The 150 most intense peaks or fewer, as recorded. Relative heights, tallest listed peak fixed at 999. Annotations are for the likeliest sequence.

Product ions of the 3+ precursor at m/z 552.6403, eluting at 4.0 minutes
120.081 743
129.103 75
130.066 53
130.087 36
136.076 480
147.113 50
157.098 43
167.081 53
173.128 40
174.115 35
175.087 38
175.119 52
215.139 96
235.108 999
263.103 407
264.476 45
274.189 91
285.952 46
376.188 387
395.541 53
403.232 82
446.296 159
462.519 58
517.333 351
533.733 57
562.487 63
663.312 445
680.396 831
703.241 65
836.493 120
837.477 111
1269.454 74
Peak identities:
147.113	y1 +K
446.296	y4 +SLV
517.333	y5 +A
680.396	y6 +Y
836.493	y8 +GV
263.103	b2 +DF
376.188	b3 +I
129.103	y1-H2O
130.087	y1-NH3
215.139	y4-NH3(2+)
235.108	a2
157.098	internal-GV
120.081	immonium F
136.076	immonium Y
Best candidate: DFILPSFGVYASLVK - 99%
Theoretical neutral mass: 1654.8970 Da
Mass error: +1.2 ppm
Bond coverage: 7 of 14
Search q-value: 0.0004

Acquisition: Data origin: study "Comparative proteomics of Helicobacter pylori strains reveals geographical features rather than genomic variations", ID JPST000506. The sample: organism: Helicobacter pylori. Proteins were subjected to digestion with trypsin.